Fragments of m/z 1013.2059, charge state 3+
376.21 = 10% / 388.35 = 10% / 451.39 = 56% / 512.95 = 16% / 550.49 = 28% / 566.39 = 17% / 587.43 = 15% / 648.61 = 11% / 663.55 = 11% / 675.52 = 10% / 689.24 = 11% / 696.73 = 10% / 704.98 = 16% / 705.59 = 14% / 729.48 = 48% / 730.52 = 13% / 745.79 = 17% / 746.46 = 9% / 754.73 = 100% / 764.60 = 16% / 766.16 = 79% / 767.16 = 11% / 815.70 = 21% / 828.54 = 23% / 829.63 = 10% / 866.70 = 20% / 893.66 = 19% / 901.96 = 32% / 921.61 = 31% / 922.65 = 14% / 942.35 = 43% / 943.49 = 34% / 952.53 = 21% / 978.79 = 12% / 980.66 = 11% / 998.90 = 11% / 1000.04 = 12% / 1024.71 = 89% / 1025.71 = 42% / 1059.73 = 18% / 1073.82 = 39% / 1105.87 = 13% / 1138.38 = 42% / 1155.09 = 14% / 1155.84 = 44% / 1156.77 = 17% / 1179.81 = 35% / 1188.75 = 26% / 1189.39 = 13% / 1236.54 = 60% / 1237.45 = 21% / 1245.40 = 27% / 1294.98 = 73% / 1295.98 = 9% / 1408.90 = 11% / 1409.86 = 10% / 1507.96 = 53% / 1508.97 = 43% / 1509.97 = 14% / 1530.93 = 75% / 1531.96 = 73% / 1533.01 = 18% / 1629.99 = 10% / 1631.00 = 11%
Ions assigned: 451.39 is y1 | 566.39 is y2 | 729.48 is y3 | 828.54 is y4 | 1024.71 is y6 | 512.95 is y6++ | 1155.84 is y7 | 1530.93 is y10 | 766.16 is y10++ | 1629.99 is y11 | 815.70 is y11++ | 921.61 is b5 | 648.61 is b8++ | 1408.90 is b9 | 704.98 is b9++ | 1507.96 is b10 | 754.73 is b10++ | 942.35 is b13++ | 1105.87 is b16++ | 1155.09 is b17++ | 1236.54 is b18++ | 893.66 is y17+++ or a5 | 730.52 is y3 13C | 829.63 is y4 13C | 922.65 is b5 13C | 1025.71 is y6 13C | 1156.77 is y7 13C | 1409.86 is b9 13C | 1508.97 is b10 13C | 1531.96 is y10 13C | 1631.00 is y11 13C
Sequences that fit:
  MDLEK(+304.21)PNYIVPDYMPVVYDK(+304.21)	99%
Modifications: a TMTpro tag on K5 and a TMTpro tag on K20
Monoisotopic mass: 3036.5837 Da
Share of listed intensity explained: 62%
Bond coverage: 10 of 19
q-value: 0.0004
Precursor neutral mass: 3036.596 Da

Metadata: The sample material stems from Homo sapiens. The protease used was trypsin. Fragmentation | CID. Low-resolution MS/MS; allow 0.5 m/z on fragment masses.